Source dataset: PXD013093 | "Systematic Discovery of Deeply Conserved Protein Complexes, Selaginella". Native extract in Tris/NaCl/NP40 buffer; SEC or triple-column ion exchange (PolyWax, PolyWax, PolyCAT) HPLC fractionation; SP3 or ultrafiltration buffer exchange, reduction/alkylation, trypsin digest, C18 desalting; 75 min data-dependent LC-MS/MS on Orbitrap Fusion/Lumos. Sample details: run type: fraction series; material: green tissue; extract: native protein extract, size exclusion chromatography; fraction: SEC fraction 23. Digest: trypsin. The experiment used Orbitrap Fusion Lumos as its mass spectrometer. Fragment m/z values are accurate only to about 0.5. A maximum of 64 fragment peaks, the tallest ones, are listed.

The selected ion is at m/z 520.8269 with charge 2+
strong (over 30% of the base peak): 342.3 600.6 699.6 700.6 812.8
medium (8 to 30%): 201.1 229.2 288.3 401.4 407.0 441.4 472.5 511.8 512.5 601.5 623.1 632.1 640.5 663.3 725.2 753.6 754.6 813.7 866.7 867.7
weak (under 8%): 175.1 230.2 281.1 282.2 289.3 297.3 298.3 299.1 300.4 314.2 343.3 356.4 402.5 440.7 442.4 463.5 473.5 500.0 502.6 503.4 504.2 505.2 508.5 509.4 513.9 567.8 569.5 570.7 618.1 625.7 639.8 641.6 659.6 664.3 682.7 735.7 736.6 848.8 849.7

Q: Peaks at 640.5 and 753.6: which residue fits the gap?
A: Spacing 113.1 -> leucine or isoleucine (L/I), residue mass 113.1.

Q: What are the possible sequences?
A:
1) DLIVQALIR [99%]

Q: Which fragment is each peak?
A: y1 (175.1), a2 (201.1), b2 (229.2), y2 (288.3), b3 (342.3), y3 (401.4), y3 isotope (402.5), y7++ (407.0), b4 (441.4), b4 isotope (442.4), y4 (472.5), y4 isotope (473.5), p-H2O++ (511.8), b5 (569.5), b5 isotope (570.7), y5 (600.6), y5 isotope (601.5), b6 (640.5), b6 isotope (641.6), y6 (699.6), y6 isotope (700.6), b7-H2O (735.7), b7-NH3 (736.6), b7 (753.6), b7 isotope (754.6), y7 (812.8), y7 isotope (813.7), b8 (866.7), b8 isotope (867.7)

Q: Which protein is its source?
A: Uncharacterized protein (SELMODRAFT_271490, D8SDK0), residues 116 to 124 (other genes whose proteins hold it: 1).

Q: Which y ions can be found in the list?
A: y1, y2, y3, y4, y5, y6 and y7.